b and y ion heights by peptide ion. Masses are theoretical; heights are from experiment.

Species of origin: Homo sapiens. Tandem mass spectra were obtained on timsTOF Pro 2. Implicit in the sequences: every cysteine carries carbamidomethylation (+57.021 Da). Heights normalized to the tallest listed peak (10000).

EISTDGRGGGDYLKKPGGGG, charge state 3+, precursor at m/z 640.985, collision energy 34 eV
(243.134, 5894) b2+
(344.156, 7500) y5+
(472.251, 6606) y6+
(546.241, 7144) b5+
(581.796, 10000) y13++
(600.346, 8662) y7+
(688.357, 7319) y15++
(713.430, 5000) y8+
(796.395, 8213) y17++
(837.926, 9731) b16++
(839.911, 6519) y18++
(894.947, 6250) b18++
(896.453, 5269) y19++
(1045.454, 2856) b11+
(1162.585, 6431) y13+
(1318.686, 5625) y14+

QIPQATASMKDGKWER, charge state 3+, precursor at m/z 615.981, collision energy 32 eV
(675.357, 3284) y5+
(690.340, 3284) y12++
(754.370, 2786) y13++
(790.384, 4128) y6+
(802.896, 10000) y14++
(918.479, 2289) y7+

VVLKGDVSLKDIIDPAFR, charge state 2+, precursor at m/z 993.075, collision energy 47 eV
(440.323, 6582) b4+
(490.277, 5981) y4+
(798.472, 5215) b8+
(946.499, 10000) y8+
(1039.651, 5215) b10+
(1074.594, 2905) y9+
(1495.873, 1538) b14+

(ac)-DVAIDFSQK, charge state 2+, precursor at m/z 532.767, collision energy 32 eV
(275.171, 3872) y2+
(624.299, 10000) y5+
(737.383, 4451) y6+
(790.362, 6001) b7+
(808.420, 3032) y7+

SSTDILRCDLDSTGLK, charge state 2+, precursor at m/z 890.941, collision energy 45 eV
(317.218, 7100) y3+
(391.146, 10000) b4+
(418.266, 6001) y4+
(505.298, 7798) y5+
(617.314, 6299) b6+
(620.325, 900) y6+
(733.409, 7900) y7+
(1048.473, 4700) b9+

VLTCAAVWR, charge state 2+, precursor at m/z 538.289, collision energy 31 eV
(361.198, 5713) y2+
(460.267, 5093) y3+
(531.304, 10000) y4+
(602.341, 5898) y5+
(616.312, 621) b6+
(715.381, 6460) b7+
(762.372, 2361) y6+
(863.419, 4907) y7+
(976.503, 2795) y8+

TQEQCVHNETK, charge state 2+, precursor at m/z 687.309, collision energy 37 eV
(359.156, 7915) b3+
(491.246, 10000) y4+
(628.305, 6528) y5+
(647.245, 6113) b5+
(727.373, 4861) y6+
(883.373, 6943) b7+
(887.404, 9863) y7+
(1015.463, 9443) y8+
(1144.505, 7500) y9+

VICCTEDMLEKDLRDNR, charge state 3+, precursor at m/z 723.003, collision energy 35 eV
(289.162, 3101) y2+
(337.191, 7285) y5++
(373.190, 4651) b3+
(394.704, 698) y6++
(404.189, 2947) y3+
(458.752, 6514) y7++
(523.273, 6045) y8++
(533.221, 4961) b4+
(645.335, 5894) y10++
(673.374, 6201) y5+
(690.304, 10000) b11++
(702.849, 6279) y11++
(767.370, 8604) y12++
(817.894, 8604) y13++
(878.338, 1628) b7+
(897.909, 4419) y14++
(939.923, 4729) b15++
(977.924, 8525) y15++
(1034.466, 9067) y16++

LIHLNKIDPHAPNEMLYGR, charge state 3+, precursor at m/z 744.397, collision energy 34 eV
(364.234, 593) b3+
(474.287, 1521) b8++
(477.318, 2759) b4+
(508.288, 1417) y4+
(525.755, 2217) y9++
(591.343, 1959) b10++
(591.361, 2087) b5+
(594.285, 2759) y10++
(626.862, 4587) b11++
(639.328, 1727) y5+
(642.811, 10000) y11++
(675.388, 1727) b12++
(719.456, 1057) b6+
(732.410, 1804) b13++
(768.371, 1392) y6+
(796.931, 2087) b14++
(832.540, 1469) b7+
(882.414, 1598) y7+
(918.993, 1212) b16++
(934.478, 2191) y16++
(947.567, 4563) b8+
(979.467, 2268) y8+
(1003.007, 1959) y17++
(1050.504, 1443) y9+
(1181.679, 773) b10+
(1187.563, 1727) y10+
(1252.716, 825) b11+
(1284.615, 1289) y11+